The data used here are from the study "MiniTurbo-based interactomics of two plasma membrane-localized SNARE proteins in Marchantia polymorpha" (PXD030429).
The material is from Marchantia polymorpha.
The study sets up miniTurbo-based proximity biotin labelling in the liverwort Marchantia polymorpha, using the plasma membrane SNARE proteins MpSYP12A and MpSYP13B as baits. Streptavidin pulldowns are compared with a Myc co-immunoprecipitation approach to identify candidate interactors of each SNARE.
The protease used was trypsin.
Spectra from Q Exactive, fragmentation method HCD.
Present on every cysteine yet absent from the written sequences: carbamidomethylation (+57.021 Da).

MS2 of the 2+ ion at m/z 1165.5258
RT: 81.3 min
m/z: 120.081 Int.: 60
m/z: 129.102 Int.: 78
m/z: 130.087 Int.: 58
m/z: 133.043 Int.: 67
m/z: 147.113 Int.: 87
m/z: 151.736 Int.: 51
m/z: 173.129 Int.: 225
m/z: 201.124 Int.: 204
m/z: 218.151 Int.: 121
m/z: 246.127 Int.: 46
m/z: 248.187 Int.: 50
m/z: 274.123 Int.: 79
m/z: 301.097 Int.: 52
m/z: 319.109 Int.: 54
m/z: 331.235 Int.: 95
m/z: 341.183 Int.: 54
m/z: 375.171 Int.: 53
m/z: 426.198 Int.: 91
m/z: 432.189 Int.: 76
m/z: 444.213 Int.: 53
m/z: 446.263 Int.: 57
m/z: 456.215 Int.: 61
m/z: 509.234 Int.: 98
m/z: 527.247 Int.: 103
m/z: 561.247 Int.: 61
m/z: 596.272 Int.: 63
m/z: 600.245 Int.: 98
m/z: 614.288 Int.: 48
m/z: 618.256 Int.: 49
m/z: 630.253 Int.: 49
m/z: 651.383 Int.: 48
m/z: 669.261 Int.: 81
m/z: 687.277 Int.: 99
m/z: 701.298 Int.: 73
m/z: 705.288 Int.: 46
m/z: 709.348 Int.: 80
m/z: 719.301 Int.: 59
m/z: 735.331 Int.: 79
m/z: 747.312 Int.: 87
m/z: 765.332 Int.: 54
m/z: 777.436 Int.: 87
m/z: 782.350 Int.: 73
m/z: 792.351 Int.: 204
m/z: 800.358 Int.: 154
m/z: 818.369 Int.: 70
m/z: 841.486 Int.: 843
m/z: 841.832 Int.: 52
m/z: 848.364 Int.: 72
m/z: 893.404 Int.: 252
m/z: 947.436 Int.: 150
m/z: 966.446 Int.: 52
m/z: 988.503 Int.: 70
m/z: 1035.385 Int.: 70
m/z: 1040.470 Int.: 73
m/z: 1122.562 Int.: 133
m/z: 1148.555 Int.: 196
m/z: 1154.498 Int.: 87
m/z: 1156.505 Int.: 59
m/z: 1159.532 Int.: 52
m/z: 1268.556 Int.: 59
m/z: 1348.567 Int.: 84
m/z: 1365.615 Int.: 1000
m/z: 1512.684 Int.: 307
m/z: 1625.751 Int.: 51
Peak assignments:
147.113	y(1)
218.151	y(2)
331.235	y(3)
446.263	y(4)
735.331	y(6)
792.351	y(7)
893.404	y(8)
1040.470	y(9)
1154.498	y(10)
1268.556	y(11)
1365.615	y(12)
1512.684	y(13)
1625.751	y(14)
201.124	b(2)
444.213	b(5)
705.288	b(7)
818.369	b(8)
129.102	y(1)-H2O
130.087	y(1)-NH3
1348.567	y(12)-NH3
426.198	b(5)-H2O
527.247	b(6)-H2O
687.277	b(7)-H2O
800.358	b(8)-H2O
947.436	b(9)-H2O
173.129	a(2)
1156.505	precursor-H2O++
246.127	internal CL-CO
274.123	internal CL
301.097	internal GTC-H2O
319.109	internal GTC
375.171	internal TCL
432.189	internal GTCL
120.081	immonium F
133.043	immonium C(cam)
Proposed sequence: TVADGTCLFPNNFTGCEDLAK, probability 0.99
PTMs: only the fixed ones | Precursor mass error: +0.7 ppm | Explained intensity: 61% | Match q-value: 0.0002 | Observed mass: 2329.037 Da | Order taken from the database: T1-V2, A3-G5, T6-C7, C16-E17